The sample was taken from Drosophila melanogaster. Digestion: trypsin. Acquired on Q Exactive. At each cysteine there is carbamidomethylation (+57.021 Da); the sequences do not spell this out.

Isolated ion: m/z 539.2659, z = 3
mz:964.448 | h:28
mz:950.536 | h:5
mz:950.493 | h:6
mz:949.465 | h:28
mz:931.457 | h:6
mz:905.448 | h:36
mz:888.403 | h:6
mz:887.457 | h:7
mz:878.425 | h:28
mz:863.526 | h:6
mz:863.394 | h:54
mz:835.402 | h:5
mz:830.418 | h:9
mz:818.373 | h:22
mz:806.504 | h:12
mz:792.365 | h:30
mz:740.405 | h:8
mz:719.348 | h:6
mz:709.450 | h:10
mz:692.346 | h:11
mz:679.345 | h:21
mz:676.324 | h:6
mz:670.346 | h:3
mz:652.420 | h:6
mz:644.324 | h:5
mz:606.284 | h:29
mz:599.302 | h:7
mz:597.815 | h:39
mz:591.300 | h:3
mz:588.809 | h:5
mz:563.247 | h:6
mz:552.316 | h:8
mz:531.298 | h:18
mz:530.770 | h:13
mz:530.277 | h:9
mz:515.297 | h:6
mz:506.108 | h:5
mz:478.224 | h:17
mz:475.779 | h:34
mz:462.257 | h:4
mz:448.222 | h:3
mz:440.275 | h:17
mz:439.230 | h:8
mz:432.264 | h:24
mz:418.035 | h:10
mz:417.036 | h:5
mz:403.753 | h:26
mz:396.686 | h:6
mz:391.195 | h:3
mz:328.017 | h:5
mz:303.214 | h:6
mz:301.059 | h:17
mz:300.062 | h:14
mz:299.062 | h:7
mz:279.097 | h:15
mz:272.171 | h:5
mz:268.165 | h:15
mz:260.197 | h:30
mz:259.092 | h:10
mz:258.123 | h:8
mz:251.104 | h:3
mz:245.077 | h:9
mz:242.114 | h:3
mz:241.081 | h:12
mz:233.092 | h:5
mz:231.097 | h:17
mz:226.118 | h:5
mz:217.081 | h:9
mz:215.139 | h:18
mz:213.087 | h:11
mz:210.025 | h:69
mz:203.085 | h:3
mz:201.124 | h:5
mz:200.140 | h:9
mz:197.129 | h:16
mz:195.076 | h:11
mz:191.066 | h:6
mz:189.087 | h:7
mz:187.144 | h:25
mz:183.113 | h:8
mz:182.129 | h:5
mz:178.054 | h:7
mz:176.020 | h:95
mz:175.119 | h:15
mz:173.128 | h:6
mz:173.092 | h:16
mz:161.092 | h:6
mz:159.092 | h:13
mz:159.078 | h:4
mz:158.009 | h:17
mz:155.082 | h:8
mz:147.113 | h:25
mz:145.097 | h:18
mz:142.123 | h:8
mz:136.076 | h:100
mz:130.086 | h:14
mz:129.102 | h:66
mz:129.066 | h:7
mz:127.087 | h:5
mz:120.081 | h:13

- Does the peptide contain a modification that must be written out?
  No.

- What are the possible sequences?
  EEYDESGPGIVHRK, probability 90%

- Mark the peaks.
  129.102 -> y(1)-H2O | 130.086 -> y(1)-NH3 | 136.076 -> Y immonium | 147.113 -> y(1) | 231.097 -> a(2) | 241.081 -> b(2)-H2O | 242.114 -> int SGP | 259.092 -> b(2) | 268.165 -> int PGI | 303.214 -> y(2) | 403.753 -> y(7)^2+ | 432.264 -> y(8)^2+ | 440.275 -> y(3) | 475.779 -> y(9)^2+ | 531.298 -> y(10)-H2O^2+ | 588.809 -> y(11)-H2O^2+ | 597.815 -> y(11)^2+ | 652.420 -> y(5) | 670.346 -> y(12)-H2O^2+ | 679.345 -> y(12)^2+ | 709.450 -> y(6) | 806.504 -> y(7) | 863.526 -> y(8)

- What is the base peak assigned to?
  m/z 136.076 is identified as Y immonium, representing the immonium ion of tyrosine.